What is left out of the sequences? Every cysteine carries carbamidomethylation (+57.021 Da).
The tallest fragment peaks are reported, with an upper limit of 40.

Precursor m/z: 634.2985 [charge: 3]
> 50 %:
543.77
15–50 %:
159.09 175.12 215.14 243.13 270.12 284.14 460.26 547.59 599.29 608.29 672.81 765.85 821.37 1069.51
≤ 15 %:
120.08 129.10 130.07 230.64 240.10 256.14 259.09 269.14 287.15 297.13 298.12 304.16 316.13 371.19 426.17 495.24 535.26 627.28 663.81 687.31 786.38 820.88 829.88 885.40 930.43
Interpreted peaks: y1 175.12, y2 304.16, y3 460.26, y3++ 230.64, y7++ 495.24, y8++ 543.77, y9++ 608.29, y10++ 672.81, y11++ 765.85, y12++ 829.88, b2 243.13, b3 371.19, y5-NH3 687.31, y6-NH3 786.38, y8-NH3 1069.51, y8-NH3++ 535.26, y9-H2O++ 599.29, y10-H2O++ 663.81, y12-H2O++ 820.88, y12-NH3++ 821.37, y13-H2O++ 885.40, a2 215.14, internal PW-CO 256.14, internal EE 259.09, internal PW 284.14, internal WE-H2O 298.12, internal WE 316.13, internal PWVED 627.28, imm. W 159.09
Peptide matches:
1. LEQWEEPWVEDRER [0.99]
Modified residues: none; Molecular formula: C84H121N23O28; Monoisotopic mass: 1899.8751 Da; Mass error: -0.8 ppm; Intensity explained: 83%; Cleavages seen: 9 of 13; Observed mass: 1899.874 Da

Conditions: The sample: run type: standard. The technique used to fragment the peptides was HCD. Material: synthetic peptides.